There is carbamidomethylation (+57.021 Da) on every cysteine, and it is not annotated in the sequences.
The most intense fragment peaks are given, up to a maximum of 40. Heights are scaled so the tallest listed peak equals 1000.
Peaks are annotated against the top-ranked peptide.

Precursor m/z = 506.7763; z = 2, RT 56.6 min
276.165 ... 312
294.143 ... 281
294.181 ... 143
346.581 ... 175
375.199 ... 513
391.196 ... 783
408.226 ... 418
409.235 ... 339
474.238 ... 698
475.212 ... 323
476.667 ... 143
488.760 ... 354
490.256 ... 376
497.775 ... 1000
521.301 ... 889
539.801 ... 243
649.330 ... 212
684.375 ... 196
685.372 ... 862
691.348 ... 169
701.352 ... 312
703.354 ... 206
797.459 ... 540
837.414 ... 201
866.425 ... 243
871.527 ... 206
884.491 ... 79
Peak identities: 294.18 -> y2 +FK | 408.23 -> y3 +N | 684.38 -> y5 +YL | 797.46 -> y6 +L | 884.49 -> y7 +S | 391.20 -> y3-NH3 | 474.24 -> b4-H2O | 497.78 -> precursor-H2O²⁺
Sequences that fit:
  QSLYLNFK: 0.99
Elemental formula: C48H73N11O13 | Calculated monoisotopic mass: 1011.5389 Da | Precursor error: -0.9 ppm | Cleavages seen: 5 of 7 | Residues whose order the peaks leave open: Y4-L5, F7-K8

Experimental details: Organism(s): Flavobacterium johnsoniae. Proteolysis: trypsin. Mass spectrometer: timsTOF Pro.